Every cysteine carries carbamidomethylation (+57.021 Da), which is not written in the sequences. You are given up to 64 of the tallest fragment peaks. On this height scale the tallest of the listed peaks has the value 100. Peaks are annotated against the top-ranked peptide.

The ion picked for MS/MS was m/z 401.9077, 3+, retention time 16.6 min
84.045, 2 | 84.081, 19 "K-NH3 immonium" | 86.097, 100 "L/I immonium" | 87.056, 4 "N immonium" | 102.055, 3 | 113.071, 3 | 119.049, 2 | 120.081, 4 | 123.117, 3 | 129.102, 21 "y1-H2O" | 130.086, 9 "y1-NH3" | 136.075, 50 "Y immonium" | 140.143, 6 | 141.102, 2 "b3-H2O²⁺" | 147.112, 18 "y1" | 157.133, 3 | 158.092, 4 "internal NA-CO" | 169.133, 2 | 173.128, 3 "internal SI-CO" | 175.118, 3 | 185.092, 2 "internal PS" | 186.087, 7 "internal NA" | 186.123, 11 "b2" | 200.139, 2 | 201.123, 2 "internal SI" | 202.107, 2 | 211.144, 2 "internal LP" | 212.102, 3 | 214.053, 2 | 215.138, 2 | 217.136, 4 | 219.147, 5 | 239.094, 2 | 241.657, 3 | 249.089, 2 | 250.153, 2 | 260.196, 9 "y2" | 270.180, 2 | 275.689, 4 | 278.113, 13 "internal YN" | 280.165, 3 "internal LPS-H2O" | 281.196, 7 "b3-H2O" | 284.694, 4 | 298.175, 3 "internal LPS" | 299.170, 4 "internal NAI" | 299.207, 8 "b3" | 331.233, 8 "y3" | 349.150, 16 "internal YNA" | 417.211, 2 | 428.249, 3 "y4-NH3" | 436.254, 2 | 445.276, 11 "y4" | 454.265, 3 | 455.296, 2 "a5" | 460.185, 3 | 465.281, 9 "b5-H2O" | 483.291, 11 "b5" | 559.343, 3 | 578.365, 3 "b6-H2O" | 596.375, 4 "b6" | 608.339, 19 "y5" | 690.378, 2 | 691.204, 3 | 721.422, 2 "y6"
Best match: GKLPSIYNAIK
Conf.: 0.99
PTMs: none | Monoisotopic mass: 1202.7023 Da | From protein: ATP synthase subunit beta (atpD, A3DIM9) | Residues: 24-34 | Species: Acetivibrio thermocellus | Observed mass: 1202.701 Da

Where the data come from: Recorded for this sample: organism: SEM1b microbial consortium (Ruminiclostridium thermocellum, Coprothermobacter proteolyticus, Methanothermobacter thermautotrophicus and others); material: cells from culture; medium: spruce cellulose medium; time: 18 h. Enzyme: trypsin. Which instrument and fragmentation? Q Exactive and HCD.